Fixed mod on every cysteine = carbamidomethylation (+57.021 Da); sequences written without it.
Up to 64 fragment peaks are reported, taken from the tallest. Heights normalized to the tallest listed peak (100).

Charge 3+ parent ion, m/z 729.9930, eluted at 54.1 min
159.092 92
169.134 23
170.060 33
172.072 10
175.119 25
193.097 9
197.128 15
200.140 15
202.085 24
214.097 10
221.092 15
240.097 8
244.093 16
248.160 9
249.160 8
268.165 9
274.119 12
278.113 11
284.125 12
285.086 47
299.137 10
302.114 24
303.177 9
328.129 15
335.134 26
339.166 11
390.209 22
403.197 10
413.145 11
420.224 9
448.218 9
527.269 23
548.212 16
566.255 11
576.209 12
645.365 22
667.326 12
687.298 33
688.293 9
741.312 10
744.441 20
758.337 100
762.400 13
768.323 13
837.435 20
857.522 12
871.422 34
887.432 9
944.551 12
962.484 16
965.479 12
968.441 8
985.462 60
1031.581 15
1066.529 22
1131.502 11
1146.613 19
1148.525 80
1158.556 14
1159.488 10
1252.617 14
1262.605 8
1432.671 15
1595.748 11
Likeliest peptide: WDAGYYGNIYNIACHSQR (99%)
Modifications: only the fixed ones; Monoisotopic mass: 2186.9592 Da; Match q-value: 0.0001; Protein match: Trehalose phosphorylase (MMYC01_207158, A0A175W0C2); Location: 572-589; Organism: Madurella mycetomatis; Neutral mass: 2186.957 Da; Residues whose order the peaks leave open: W1-D2, A3-Y5, G7-I9
Interpreted peaks:
* 159.092 = W immonium
* 172.072 = int. GN
* 175.119 = y1+
* 193.097 = int. GY-CO
* 221.092 = int. GY
* 244.093 = int. DAG
* 274.119 = a2+
* 278.113 = int. YN
* 302.114 = b2+
* 303.177 = y2+
* 335.134 = int. YGN
* 390.209 = y3+
* 448.218 = int. YGNI
* 527.269 = y4+
* 566.255 = y9-NH3++
* 687.298 = y5+
* 741.312 = y6-NH3+
* 758.337 = y6+
* 871.422 = y7+
* 968.441 = y8-NH3+
* 985.462 = y8+
* 1131.502 = y9-NH3+
* 1148.525 = y9+
* 1432.671 = y12+
* 1595.748 = y13+

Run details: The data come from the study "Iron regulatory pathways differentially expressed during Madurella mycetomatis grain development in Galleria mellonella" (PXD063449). Sample from Madurella mycetomatis. Sample details: strain: MM55; material: mycelia; treatment: iron limitation; time: 7 days; medium: iron-deplete yeast nitrogen base with glucose and glutamine, pH 6.5; extract: SDS lysate, FASP tryptic digest. The proteins had been digested by trypsin. Spectra were acquired by HCD fragmentation; the instrument was Q Exactive.